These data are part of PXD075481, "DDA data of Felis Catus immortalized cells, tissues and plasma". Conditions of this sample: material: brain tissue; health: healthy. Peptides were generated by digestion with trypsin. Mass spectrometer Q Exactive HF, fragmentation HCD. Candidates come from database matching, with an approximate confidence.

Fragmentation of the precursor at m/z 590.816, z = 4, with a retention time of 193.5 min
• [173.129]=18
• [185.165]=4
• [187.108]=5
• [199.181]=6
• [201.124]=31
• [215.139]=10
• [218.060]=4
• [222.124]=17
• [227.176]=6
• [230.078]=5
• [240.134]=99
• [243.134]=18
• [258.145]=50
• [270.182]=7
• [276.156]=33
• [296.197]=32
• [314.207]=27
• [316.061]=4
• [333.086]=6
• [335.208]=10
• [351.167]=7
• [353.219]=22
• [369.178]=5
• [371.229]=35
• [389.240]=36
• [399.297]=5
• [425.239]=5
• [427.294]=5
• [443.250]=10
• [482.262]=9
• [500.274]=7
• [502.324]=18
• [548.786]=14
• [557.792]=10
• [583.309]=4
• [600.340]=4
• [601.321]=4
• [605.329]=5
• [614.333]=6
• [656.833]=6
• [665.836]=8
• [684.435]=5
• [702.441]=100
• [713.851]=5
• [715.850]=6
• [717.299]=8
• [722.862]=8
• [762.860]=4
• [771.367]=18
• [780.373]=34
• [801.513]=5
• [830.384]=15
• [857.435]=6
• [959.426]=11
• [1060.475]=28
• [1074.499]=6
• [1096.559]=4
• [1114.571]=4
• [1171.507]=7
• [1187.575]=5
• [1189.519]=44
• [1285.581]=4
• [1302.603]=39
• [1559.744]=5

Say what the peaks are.
276.16: y2, 389.24: y3, 502.32: y4, 702.44: y6, 801.51: y7, 258.15: b2, 371.23: b3, 500.27: b4, 601.32: b5, 1114.57: b9, 557.79: b9^2+, 614.33: b10^2+, 665.84: b11^2+, 722.86: b12^2+, 1559.74: b13, 780.37: b13^2+, 684.44: y6-18, 240.13: b2-18, 353.22: b3-18, 482.26: b4-18, 583.31: b5-18, 1096.56: b9-18, 548.79: b9-18^2+, 605.33: b10-18^2+, 656.83: b11-18^2+, 713.85: b12-18^2+, 771.37: b13-18^2+, 173.13: internal LS-28, 199.18: internal LL-28, 201.12: internal LS, 215.14: internal IE-28, 218.06: internal CN, 227.18: internal LL, 230.08: internal ND, 243.13: internal IE, 296.20: internal LSL-18, 314.21: internal LSL, 333.09: internal CND, 427.29: internal LSLL, 443.25: internal SLLE

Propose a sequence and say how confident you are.
EKIETELRDICNDVLSLLEK [firm]